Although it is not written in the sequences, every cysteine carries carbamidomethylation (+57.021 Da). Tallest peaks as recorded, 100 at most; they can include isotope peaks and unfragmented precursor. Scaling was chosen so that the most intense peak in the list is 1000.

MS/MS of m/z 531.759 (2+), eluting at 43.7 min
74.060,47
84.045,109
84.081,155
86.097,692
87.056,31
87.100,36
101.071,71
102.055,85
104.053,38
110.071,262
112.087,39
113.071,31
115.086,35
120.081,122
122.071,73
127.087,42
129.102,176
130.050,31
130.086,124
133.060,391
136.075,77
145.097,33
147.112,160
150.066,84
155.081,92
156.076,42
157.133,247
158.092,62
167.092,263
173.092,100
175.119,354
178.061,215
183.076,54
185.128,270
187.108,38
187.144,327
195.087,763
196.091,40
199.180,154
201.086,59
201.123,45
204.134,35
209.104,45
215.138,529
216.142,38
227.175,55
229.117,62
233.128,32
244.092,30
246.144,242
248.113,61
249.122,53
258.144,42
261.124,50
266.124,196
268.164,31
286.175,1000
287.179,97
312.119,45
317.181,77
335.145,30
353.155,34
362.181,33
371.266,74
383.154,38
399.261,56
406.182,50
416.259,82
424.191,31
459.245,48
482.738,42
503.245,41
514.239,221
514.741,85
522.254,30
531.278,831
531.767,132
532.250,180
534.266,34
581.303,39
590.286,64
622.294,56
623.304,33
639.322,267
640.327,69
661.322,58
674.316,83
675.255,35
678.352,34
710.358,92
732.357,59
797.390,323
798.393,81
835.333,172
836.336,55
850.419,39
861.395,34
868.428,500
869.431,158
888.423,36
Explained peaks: 175.119: y1 +R, 639.322: y5, 710.358: y6 +A, 797.390: y7 +S, 868.428: y8 +A, 503.245: y9²⁺ +H, 195.087: b2 +GH, 266.124: b3 +A, 353.155: b4 +S, 424.191: b5 +A, 261.124: b6²⁺ +P, 158.092: y1-NH3, 362.181: y3-NH3, 622.294: y5-NH3, 850.419: y8-H2O, 248.113: b3-H2O, 335.145: b4-H2O, 406.182: b5-H2O, 167.092: a2, 110.071: immonium H, 112.087: immonium R-NH3, 120.081: immonium F, 136.075: immonium Y, 196.091: b2 13C, 640.327: y5 13C, 798.393: y7 13C, 869.431: y8 13C
Proposed peptide: GHASAPYFGR
How sure: 99%
Close rivals: -
Modifications: none
Chemical formula: C48H67N15O13
Theoretical neutral mass: 1061.5043 Da
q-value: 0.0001
Protein match: NADH dehydrogenase [ubiquinone] 1 alpha subcomplex assembly factor 2 (Ndufaf2, Q59J78)
Species: Mus musculus
Stretches of unproven order: Y7-G9
Likely co-fragmented peptide: EAEAAMFHR (2+, m/z 531.25): 201.086: b2, 459.245: y3, 590.286: y4, 661.322: y5, 732.357: y6, 861.395: y7

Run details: Sample origin: Mus musculus. The digest was prepared with trypsin. Instrument: Q Exactive Plus; fragmentation: HCD.